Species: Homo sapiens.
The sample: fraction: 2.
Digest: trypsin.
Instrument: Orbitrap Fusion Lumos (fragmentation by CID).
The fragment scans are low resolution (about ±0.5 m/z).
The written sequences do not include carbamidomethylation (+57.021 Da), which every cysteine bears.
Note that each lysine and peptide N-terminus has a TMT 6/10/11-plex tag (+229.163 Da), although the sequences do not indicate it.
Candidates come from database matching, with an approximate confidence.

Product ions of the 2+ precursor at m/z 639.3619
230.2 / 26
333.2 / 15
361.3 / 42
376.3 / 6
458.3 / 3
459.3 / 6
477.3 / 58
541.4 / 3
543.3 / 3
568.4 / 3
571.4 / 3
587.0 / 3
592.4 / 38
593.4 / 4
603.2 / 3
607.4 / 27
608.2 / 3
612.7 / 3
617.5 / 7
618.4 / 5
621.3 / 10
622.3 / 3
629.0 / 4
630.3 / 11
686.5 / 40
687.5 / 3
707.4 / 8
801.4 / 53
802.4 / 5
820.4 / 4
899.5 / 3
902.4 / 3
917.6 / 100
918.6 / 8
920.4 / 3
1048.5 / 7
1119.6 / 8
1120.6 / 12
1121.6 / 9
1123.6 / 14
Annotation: 376.3 y1; 477.3 y2; 592.4 y3; 707.4 y4; 820.4 y5; 917.6 y6; 361.3 b1; 458.3 b2; 571.4 b3; 686.5 b4; 801.4 b5; 902.4 b6; 899.5 y6-H2O; 333.2 a1; 543.3 a3; 630.3 precursor-H2O++; 593.4 y3 iso1; 687.5 b4 iso1; 918.6 y6 iso1
Top candidate: MPLDDTK, 99%
Modified residues: only the fixed ones | Molecular formula: C50[13C]8H98N10[15N]2O17S | Backbone bonds with an ion: 6 of 6 | Organism: Homo sapiens | Measured neutral mass: 1276.709 Da